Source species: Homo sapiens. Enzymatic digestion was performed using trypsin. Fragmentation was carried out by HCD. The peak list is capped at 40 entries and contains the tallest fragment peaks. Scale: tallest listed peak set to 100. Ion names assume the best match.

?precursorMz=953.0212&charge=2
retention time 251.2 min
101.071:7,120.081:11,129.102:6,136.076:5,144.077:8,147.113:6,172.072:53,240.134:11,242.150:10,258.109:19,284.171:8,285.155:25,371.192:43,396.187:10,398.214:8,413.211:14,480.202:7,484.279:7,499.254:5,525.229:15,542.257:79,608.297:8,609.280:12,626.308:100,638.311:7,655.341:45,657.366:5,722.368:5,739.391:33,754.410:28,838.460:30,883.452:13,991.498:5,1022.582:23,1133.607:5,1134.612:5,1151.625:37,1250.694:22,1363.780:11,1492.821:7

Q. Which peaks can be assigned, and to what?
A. 147.11: y(1), 284.17: y(2), 398.21: y(3), 626.31: y(5), 739.39: y(6), 838.46: y(7), 1022.58: y(9), 1151.63: y(10), 1250.69: y(11), 1363.78: y(12), 1492.82: y(13), 172.07: b(1), 285.16: b(2), 413.21: b(3), 542.26: b(4), 655.34: b(5), 754.41: b(6), 883.45: b(7), 129.10: y(1)-H2O, 609.28: y(5)-NH3, 722.37: y(6)-NH3, 1133.61: y(10)-H2O, 396.19: b(3)-NH3, 525.23: b(4)-NH3, 638.31: b(5)-NH3, 144.08: a(1), 242.15: IQ internal, 258.11: QE internal, 371.19: IQE internal, 480.20: PMNH internal, 484.28: IQEL internal, 101.07: imm(Q), 1134.61: y(10)-H2O M+1

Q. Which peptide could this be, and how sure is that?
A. [+43.0058]-QIQELVEAIVLPMNHK, probability 0.99

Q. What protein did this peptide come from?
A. 26S proteasome regulatory subunit 6A (PSMC3, P17980), residues 194 to 209.